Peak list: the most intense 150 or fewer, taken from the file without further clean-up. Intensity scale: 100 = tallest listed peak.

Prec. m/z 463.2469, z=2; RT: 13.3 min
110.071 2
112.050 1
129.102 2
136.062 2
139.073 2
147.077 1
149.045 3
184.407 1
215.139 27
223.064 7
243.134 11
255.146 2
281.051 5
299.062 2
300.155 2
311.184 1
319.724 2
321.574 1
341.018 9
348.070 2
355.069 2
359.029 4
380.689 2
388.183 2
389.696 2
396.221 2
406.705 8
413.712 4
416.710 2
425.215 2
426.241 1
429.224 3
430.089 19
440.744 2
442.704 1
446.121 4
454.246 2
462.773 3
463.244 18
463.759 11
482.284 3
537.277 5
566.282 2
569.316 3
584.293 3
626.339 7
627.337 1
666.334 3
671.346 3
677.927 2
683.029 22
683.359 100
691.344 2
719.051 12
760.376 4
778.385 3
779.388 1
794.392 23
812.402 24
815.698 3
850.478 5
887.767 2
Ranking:
1. LEGGSARHV, probability 99%
Matched intensity: 58%
Cleavages seen: 6 of 8
Source protein: Ribonuclease P protein subunit p25-like protein (RPP25L, Q8N5L8)
Protein positions: 47-55
Order not fixed by the main ion series: A6-R7, H8-V9
Peak identities:
imm(H): 110.071
a2: 215.139
b2: 243.134
y2: 255.146
b3: 300.155
y8 2+: 406.705
precursor-H2O 2+: 454.246
precursor 2+: 463.244
y4: 482.284
y5: 569.316
y6: 626.339
y6 iso1: 627.337
y7-NH3: 666.334
b7: 671.346
y7: 683.359
y8-H2O: 794.392
y8: 812.402

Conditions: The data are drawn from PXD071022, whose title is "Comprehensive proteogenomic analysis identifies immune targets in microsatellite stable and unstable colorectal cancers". Sample species: Homo sapiens. Recorded for this sample: material: primary tumor tissue (large intestine); clinical group: mucinous adenocarcinoma; extract: HLA class I peptides (W6/32 immunoprecipitation). These peptides were analyzed without prior protease digestion. For these measurements the instrument was Orbitrap Ascend.